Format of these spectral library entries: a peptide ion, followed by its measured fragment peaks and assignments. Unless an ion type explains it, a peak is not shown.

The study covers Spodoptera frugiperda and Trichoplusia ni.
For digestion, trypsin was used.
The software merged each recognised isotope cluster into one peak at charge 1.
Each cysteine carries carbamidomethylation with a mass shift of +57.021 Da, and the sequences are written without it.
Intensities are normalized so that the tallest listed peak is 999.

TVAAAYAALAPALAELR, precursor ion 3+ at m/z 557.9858
141.103 18 AP-28 internal
169.098 86 AP internal
173.129 141 a2
201.123 68 b2
288.203 76 y2
343.199 20 b4
396.222 24 b5-18
488.284 39 y4
601.368 109 y5
630.327 34 b7-18
672.404 97 y6
701.365 34 b8-18
719.376 37 b8
769.456 999 y7
840.494 147 y8
953.586 58 y9
1024.622 31 y10
Conf.: very high, 99%

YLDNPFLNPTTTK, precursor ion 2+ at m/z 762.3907
120.081 12 imm F
129.102 14 y1-18
136.076 425 imm Y
147.113 41 y1
201.123 43 LD-28 internal
202.082 12 DN-28 internal
212.103 14 NP internal
217.134 53 PF-28 internal
229.118 28 LD internal
230.077 32 DN internal
245.129 50 PF internal
248.161 39 y2
249.160 494 a2
277.155 174 b2
343.161 41 LDN internal
349.209 67 y3
358.212 32 PFL internal
374.173 12 b3-18
392.181 154 b3
450.256 27 y4
472.258 63 NPFL internal
474.197 26 DNPF internal
478.230 24 a4
489.201 29 b4-17
506.224 32 b4
529.297 45 y5-18
547.309 521 y5
586.248 14 b5-17
643.338 25 y6-18
644.329 28 y6-17
661.354 320 y6
733.316 13 b6-17
753.393 13 precursor-18(2+)
774.435 234 y7
846.410 13 b7-17
921.503 202 y8
1000.539 28 y9-18
1001.528 35 y9-17
1018.557 999 y9
1132.610 152 y10
1247.625 315 y11
Conf.: very high, 99%

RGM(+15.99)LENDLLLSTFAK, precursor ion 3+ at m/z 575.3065
120.081 16 imm F
129.102 15 y1-18
147.113 35 y1
199.181 40 LL-28 internal
201.124 13 y2-17
218.150 57 y2
227.175 40 LL internal
230.076 59 ND internal
302.149 14 b5(2+)
318.144 39 STF-18 internal
336.155 17 STF internal
361.167 59 b3
365.216 67 y3
446.257 19 a4
466.266 48 y4
474.249 93 b4
553.299 319 y5
603.295 161 b5
666.383 562 y6
717.338 45 b6
768.362 183 b7-64
779.466 442 y7
815.337 18 b7-17
832.363 999 b7
881.454 55 b8-64
892.559 37 y8
945.448 424 b8
1058.529 145 b9
Conf.: very high, 99%

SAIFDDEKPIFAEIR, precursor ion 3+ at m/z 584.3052
120.081 110 imm F
131.082 129 a2
159.077 85 b2
175.119 17 y1
231.062 16 DD internal
233.165 51 IF-28 internal
235.109 11 FD-28 internal
245.078 16 DE internal
261.161 18 IF internal
263.102 15 FD internal
272.161 70 b3
288.202 78 y2
360.105 30 DDE internal
378.129 58 FDD internal
423.249 17 y7(2+)
488.286 51 y4
507.169 58 FDDE internal
635.355 121 y5
666.848 120 y11(2+)
748.441 41 y6
845.490 999 y7
973.585 85 y8
1102.625 62 y9
1217.653 71 y10
1332.670 12 y11
1479.749 712 y12
1592.831 219 y13
Conf.: very high, 99%